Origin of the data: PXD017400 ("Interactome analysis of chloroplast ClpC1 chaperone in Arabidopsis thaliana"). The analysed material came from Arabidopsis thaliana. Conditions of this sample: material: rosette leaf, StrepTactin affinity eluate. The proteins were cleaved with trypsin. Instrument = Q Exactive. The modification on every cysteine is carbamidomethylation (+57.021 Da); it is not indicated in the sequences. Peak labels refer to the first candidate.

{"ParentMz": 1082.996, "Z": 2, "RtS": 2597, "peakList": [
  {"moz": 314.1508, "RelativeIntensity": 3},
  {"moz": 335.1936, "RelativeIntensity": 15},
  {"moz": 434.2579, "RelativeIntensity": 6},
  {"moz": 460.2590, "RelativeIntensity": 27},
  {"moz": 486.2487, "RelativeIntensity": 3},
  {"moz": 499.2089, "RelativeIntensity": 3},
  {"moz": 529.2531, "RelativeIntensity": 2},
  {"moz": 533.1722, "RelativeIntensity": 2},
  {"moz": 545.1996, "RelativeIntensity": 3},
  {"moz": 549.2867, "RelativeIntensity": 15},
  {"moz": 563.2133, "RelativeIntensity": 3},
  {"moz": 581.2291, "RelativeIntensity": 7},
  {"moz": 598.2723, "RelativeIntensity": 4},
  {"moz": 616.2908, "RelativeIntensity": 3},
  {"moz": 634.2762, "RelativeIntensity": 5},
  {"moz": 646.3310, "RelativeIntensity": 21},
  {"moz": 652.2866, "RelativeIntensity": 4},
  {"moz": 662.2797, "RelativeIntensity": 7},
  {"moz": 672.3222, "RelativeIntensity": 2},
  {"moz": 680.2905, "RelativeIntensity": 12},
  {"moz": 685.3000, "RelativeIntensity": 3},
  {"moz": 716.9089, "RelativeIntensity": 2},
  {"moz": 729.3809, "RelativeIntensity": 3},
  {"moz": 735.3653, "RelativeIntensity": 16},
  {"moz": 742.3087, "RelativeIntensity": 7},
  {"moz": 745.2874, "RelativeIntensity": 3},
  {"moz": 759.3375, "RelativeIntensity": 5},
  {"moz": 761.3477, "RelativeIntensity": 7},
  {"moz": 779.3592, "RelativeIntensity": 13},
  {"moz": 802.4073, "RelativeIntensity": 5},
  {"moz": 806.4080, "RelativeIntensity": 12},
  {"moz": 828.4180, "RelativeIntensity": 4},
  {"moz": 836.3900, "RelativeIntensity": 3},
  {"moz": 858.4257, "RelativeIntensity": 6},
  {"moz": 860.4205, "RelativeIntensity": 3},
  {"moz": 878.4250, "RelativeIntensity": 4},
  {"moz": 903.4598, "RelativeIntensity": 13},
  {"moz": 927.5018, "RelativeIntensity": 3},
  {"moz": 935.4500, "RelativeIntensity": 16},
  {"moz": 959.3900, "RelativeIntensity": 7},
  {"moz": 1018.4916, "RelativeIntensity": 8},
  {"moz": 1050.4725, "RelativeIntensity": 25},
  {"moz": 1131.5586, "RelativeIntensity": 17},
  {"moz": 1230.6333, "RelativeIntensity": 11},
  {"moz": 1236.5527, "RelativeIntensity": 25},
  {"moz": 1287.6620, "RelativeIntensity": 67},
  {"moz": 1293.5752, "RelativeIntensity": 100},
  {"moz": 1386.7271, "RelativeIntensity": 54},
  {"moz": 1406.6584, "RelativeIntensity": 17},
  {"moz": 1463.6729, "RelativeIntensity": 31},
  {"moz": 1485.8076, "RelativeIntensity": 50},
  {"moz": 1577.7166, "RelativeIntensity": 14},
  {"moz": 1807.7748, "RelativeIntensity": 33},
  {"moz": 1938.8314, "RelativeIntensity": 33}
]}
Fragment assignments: 335.1936 = y3 | 434.2579 = y4 | 549.2867 = y5 | 735.3653 = y6 | 742.3087 = b7-NH3 | 759.3375 = b7 | 806.4080 = y7 | 935.4500 = y8 | 1050.4725 = y9 | 1236.5527 = y10 | 1293.5752 = y11 | 1406.6584 = y12 | 1463.6729 = y13 | 1577.7166 = y14 | 1807.7748 = y16 | 1938.8314 = y17
Call: LLMDDNGLGWDEAWDVTSK
Certainty: almost certain
PTMs: none
Chemical formula: C95H141N23O33S
Intensity explained: 48%
Cleavages seen: 14 of 18
Precursor neutral mass: 2163.977 Da
Residues the ladder does not order: T17-K19